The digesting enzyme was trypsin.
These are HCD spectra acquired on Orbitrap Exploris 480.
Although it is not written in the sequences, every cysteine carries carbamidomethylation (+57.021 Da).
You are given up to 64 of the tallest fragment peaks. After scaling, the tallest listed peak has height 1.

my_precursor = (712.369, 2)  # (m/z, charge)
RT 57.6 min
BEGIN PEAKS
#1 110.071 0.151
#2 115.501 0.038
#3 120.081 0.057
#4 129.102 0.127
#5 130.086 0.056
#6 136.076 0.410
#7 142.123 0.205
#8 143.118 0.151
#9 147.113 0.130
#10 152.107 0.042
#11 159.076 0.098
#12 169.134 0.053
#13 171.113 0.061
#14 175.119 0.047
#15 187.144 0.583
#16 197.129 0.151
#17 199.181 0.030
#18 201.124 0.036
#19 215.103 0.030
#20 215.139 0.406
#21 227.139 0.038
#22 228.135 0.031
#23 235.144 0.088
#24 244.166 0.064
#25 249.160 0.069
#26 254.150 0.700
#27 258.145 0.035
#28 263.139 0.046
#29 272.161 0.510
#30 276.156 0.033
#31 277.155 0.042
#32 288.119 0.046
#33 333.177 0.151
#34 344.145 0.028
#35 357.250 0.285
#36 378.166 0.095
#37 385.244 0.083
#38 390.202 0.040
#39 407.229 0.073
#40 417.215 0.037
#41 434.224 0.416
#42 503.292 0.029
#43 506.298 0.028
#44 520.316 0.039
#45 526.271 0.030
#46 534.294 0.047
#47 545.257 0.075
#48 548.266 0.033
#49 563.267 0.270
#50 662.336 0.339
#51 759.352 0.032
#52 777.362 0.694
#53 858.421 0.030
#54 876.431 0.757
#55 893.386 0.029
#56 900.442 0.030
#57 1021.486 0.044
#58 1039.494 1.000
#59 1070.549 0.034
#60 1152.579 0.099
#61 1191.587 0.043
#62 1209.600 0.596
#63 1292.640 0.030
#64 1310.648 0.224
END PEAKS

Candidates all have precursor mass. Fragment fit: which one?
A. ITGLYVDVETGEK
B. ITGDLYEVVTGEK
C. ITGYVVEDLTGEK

Result: A, ITGLYVDVETGEK. For the b and y ions, the match counts are 15 for A, 9 for B and 11 for C.

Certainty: near certain, 99%
Matched peaks:
y_1-H2O 129.102
y_1-NH3 130.086
imm(Y) 136.076
internal-GL-CO 143.118
y_1 147.113
internal-TG 159.076
internal-GL 171.113
a_2 187.144
b_2-H2O 197.129
internal-VD 215.103
b_2 215.139
internal-YV-CO 235.144
a_3 244.166
internal-LY-CO 249.160
b_3-H2O 254.150
y_2-H2O 258.145
internal-YV 263.139
b_3 272.161
y_2 276.156
internal-LY 277.155
internal-ETG 288.119
y_3 333.177
internal-DVE 344.145
a_4 357.250
internal-YVD 378.166
b_4 385.244
y_4 434.224
y_5-H2O 545.257
y_5 563.267
y_6 662.336
y_7-H2O 759.352
y_7 777.362
y_8-H2O 858.421
y_8 876.431
y_9-H2O 1021.486
y_9 1039.494
y_10 1152.579
y_11-H2O 1191.587
y_11 1209.600
y_12-H2O 1292.640
y_12 1310.648